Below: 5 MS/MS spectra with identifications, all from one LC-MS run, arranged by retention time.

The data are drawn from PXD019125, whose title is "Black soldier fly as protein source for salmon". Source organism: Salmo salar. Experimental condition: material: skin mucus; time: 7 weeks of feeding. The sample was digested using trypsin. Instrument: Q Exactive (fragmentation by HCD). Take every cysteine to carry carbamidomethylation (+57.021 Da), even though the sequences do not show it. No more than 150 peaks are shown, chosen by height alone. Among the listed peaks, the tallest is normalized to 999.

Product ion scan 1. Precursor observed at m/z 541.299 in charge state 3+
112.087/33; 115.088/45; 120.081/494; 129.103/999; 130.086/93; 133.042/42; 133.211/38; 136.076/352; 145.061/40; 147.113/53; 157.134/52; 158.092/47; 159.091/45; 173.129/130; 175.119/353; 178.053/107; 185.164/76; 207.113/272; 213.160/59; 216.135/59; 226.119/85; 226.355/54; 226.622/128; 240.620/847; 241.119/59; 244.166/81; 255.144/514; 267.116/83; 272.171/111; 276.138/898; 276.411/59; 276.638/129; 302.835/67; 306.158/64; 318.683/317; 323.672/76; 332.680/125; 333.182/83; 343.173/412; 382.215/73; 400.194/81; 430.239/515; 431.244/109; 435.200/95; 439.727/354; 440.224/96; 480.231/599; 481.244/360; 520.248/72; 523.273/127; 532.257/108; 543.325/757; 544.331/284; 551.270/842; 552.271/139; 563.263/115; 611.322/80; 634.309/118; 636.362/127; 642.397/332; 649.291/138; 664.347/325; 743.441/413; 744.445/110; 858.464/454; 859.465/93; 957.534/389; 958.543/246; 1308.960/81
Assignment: RADHAIVDTVLSAPR selected as M+1 - 99%
PTMs: none
Bond coverage: 11 of 14
Fragment matches:
112.09 immonium R-17
158.09 y(1)-17
175.12 y(1)
185.16 int. IV-28
207.11 y(4)-17^2
213.16 int. IV
240.62 b(4)^2
241.12 b(4)^2 M+1
255.14 y(2)-17
272.17 y(2)
276.14 b(5)^2
276.64 b(5)^2 M+1
323.67 b(6)-18^2
332.68 b(6)^2
333.18 b(6)^2 M+1
343.17 b(3)
382.22 b(7)^2
430.24 y(4)
431.24 y(4) M+1
439.73 b(8)^2
480.23 b(4)
481.24 b(9)-18^2
523.27 a(5)
543.33 y(5)
544.33 y(5) M+1
551.27 b(5)
552.27 b(5) M+1
642.40 y(6)
664.35 b(6)
743.44 y(7)
744.45 y(7) M+1
858.46 y(8)
859.47 y(8) M+1
957.53 y(9)
958.54 y(9) M+1

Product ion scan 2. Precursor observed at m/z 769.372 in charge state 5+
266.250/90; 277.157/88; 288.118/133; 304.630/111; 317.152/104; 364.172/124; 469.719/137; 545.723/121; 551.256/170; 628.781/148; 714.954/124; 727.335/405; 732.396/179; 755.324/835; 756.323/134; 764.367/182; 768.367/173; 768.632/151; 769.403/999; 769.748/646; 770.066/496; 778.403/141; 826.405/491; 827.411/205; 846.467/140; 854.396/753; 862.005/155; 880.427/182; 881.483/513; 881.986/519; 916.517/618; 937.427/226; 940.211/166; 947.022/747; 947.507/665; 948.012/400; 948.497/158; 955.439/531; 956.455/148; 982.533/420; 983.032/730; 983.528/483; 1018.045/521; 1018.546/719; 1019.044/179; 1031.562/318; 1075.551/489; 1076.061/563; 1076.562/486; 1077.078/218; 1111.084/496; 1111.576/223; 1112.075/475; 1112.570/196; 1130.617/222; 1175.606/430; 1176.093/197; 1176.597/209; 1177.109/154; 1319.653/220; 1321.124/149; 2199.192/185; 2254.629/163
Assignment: SRCFGFVTYSSAEEADAAMAARPHVVDGTNVELKR selected as M+1 - 90%
PTMs: only the fixed ones
Bond coverage: 15 of 34
Fragment matches:
288.12 int. SAE
304.63 b(5)^2
469.72 b(8)-17^2
551.26 b(9)-17^2
727.34 a(6)
732.40 y(13)^2
755.32 b(6)
756.32 b(6) M+1
826.41 a(7)
827.41 a(7) M+1
854.40 b(7)
881.48 y(16)^2
881.99 y(16)^2 M+1
916.52 y(8)
937.43 b(8)-18
947.02 y(17)^2
955.44 b(8)
982.53 y(18)^2
983.03 y(18)^2 M+1
983.53 y(18)^2 M+2
1018.05 y(19)^2
1018.55 y(19)^2 M+1
1019.04 y(19)^2 M+2
1031.56 y(9)
1075.55 y(20)^2
1076.06 y(20)^2 M+1
1076.56 y(20)^2 M+2
1111.08 y(21)^2
1111.58 y(21)^2 M+1
1112.08 y(21)^2 M+2
1112.57 y(21)^2 M+3
1130.62 y(10)
1175.61 y(22)^2

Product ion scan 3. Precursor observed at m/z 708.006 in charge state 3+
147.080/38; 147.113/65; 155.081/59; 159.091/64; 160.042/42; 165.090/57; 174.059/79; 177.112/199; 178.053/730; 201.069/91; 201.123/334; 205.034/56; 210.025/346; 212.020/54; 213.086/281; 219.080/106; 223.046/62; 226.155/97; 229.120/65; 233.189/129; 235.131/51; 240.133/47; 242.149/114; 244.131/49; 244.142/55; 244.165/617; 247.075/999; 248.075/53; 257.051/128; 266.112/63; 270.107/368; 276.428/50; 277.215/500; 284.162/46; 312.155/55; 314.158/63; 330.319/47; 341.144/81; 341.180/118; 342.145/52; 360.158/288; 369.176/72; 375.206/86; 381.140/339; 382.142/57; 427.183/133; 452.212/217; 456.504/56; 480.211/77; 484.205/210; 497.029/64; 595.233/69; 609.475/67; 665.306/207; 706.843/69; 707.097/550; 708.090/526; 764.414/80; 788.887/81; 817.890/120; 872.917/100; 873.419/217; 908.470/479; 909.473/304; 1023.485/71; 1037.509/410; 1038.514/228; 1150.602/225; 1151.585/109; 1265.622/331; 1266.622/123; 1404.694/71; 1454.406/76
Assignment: MDIQGPDVDIEGSGGFKMPK selected as M+1 - 99%
PTMs: none
Bond coverage: 11 of 19
Fragment matches:
147.11 y(1)
219.08 a(2)
226.16 y(2)-18
244.17 y(2)
247.08 b(2)
248.08 b(2) M+1
270.11 int. GPD
312.16 int. PDV
360.16 b(3)
369.18 int. GPDV
375.21 y(3)
427.18 int. PDVD
764.41 y(7)
788.89 y(15)^2
872.92 y(17)-17^2
873.42 y(17)-17^2 M+1
908.47 y(9)
909.47 y(9) M+1
1037.51 y(10)
1038.51 y(10) M+1
1150.60 y(11)
1265.62 y(12)
1266.62 y(12) M+1

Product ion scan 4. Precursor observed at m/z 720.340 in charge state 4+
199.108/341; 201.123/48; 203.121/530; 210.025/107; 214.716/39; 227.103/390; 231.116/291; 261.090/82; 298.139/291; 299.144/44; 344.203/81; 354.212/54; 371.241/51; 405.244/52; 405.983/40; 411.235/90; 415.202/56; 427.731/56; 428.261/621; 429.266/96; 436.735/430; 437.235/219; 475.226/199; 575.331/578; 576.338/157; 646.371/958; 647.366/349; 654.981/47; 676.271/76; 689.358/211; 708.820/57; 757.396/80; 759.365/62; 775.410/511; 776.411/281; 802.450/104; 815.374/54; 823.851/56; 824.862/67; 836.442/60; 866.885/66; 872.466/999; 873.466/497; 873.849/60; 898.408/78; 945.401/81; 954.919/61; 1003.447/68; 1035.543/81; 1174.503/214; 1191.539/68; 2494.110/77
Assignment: MVLWDHDYNKQSEMEVPEAFGPVR selected as M+1 - 90%
PTMs: none
Bond coverage: 9 of 23
Fragment matches:
199.11 int. PE-28
203.12 a(2)
227.10 int. PE
231.12 b(2)
261.09 int. EM
298.14 int. PEA
299.14 int. PEA M+1
344.20 b(3)
354.21 y(3)-17
371.24 y(3)
411.24 y(4)-17
427.73 y(8)-18^2
428.26 y(4)
429.27 y(4) M+1
436.74 y(8)^2
437.24 y(8)^2 M+1
575.33 y(5)
576.34 y(5) M+1
646.37 y(6)
757.40 y(7)-18
775.41 y(7)
776.41 y(7) M+1
872.47 y(8)
873.47 y(8) M+1
945.40 b(15)-17^2
1003.45 b(16)^2
1174.50 b(9)

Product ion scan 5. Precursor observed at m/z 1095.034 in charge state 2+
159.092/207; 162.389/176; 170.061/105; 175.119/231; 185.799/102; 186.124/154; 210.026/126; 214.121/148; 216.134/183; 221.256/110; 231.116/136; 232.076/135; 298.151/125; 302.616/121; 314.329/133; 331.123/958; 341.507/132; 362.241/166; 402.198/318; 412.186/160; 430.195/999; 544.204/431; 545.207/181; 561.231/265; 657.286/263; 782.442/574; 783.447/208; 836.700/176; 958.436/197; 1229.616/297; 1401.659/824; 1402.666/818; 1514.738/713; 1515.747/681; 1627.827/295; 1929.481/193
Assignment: TDNVMILGDFNADGSYLSKK selected as M+1 - 90%
PTMs: none
Bond coverage: 8 of 19
Fragment matches:
216.13 int. SK
231.12 int. VM
331.12 b(3)
362.24 y(3)
402.20 a(4)
412.19 b(4)-18
430.20 b(4)
544.20 b(5)-17
545.21 b(5)-17 M+1
561.23 b(5)
657.29 b(6)-17
782.44 y(7)
783.45 y(7) M+1
1229.62 y(11)
1401.66 y(13)
1402.67 y(13) M+1
1514.74 y(14)
1515.75 y(14) M+1
1627.83 y(15)